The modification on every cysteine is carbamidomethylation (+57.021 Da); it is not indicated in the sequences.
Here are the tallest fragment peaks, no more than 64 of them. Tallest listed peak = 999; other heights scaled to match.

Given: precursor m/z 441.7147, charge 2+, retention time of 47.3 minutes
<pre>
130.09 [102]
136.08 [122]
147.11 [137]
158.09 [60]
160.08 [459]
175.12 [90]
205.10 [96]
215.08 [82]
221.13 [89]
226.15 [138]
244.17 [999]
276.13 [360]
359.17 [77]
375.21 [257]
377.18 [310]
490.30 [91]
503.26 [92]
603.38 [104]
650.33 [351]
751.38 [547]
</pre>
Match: MTFQMPK
Chance of being right: 99%
PTMs: none
Elemental formula: C39H63N9O10S2
Share of listed intensity explained: 78%
Bond coverage: 6 of 6
From protein: Myozenin-1 (Myoz1, Q9JK37)
Organism: Mus musculus
Residues whose order the peaks leave open: none
Fragment assignments: 147.11 is y1; 244.17 is y2; 375.21 is y3; 503.26 is y4; 650.33 is y5; 751.38 is y6; 130.09 is y1-NH3; 226.15 is y2-H2O; 215.08 is b2-H2O; 205.10 is a2; 276.13 is internal FQ; 359.17 is internal TFQ-H2O; 377.18 is internal TFQ

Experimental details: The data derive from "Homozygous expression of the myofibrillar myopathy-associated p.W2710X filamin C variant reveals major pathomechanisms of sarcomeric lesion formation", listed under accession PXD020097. The sample was obtained from Mus musculus. The digestion used trypsin. The instrument was Q Exactive.